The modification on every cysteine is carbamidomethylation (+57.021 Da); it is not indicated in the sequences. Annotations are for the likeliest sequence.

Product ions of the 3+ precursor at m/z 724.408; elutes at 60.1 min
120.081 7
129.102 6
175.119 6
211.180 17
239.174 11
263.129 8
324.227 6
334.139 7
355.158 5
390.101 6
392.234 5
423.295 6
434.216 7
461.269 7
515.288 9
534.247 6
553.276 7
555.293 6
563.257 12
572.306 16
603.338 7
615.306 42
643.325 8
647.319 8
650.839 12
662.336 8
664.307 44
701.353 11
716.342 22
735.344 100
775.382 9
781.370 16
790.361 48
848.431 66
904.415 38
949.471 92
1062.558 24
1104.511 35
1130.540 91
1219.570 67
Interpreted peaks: y1 +R = 175.119, y3 +CV = 434.216, y4 +E = 563.257, y5 +T = 664.307, y6 +A = 735.344, y7 +L = 848.431, y8 +T = 949.471, y9 +L = 1062.558, PLL internal = 324.227, PLLV internal = 423.295
First choice: VVQPLLVTTSALTLATECVR (0.90)
Chemical formula: C95H167N25O30S | Calculated mass: 2170.2031 Da | Explained intensity: 40% | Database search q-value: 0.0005 | Precursor neutral mass: 2170.202 Da | Residues whose order the peaks leave open: V1-A11, C18-V19

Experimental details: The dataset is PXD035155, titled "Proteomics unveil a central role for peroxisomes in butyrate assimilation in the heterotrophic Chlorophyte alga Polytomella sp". The biological source of the sample is Polytomella sp. SAG 198.80. Sample details: strain: SAG 198.80; material: cells; medium: HBP medium with butyrate (1 gC/L); time: exponential growth phase. Enzymatic digestion was performed using trypsin. What were the spectra measured on? Q Exactive HF.